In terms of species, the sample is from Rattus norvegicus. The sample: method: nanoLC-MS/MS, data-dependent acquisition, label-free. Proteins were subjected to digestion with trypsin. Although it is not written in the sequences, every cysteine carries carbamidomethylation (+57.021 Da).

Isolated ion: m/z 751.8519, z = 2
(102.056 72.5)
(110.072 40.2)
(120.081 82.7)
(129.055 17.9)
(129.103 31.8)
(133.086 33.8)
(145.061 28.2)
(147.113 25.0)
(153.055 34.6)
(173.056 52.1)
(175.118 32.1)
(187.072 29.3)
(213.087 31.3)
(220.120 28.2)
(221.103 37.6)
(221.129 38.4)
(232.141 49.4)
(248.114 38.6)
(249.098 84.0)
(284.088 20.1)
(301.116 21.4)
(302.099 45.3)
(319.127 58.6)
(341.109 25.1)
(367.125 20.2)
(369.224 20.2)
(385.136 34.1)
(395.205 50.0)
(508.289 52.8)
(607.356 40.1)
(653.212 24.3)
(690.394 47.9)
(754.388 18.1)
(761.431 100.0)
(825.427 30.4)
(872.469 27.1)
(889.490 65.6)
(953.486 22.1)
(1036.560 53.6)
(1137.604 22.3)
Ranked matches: {"N[Deamidated]GETFQAM[Oxidation]VLYGR": "99%"}
Chemical formula: C65H99N17O22S; Monoisotopic mass: 1501.6871 Da; Precursor mass error: +1.4 ppm; Share of listed intensity explained: 58%; Bonds covered: 10 of 12; Neutral mass: 1501.689 Da; Order not shown by the fragments: N1-G2, T4-F5
Fragment matches: 102.056 immonium E, 120.081 immonium F, 145.061 a2+, 173.056 b2+, 175.118 y1+, 232.141 y2+, 284.088 b3-H2O+, 302.099 b3+, 385.136 b4-H2O+, 395.205 y3+, 508.289 y4+, 607.356 y5+, 690.394 y6-CH4SO+, 754.388 y6+, 761.431 y7-CH4SO+, 825.427 y7+, 889.490 y8-CH4SO+, 953.486 y8+, 1036.560 y9-CH4SO+, 1137.604 y10-CH4SO+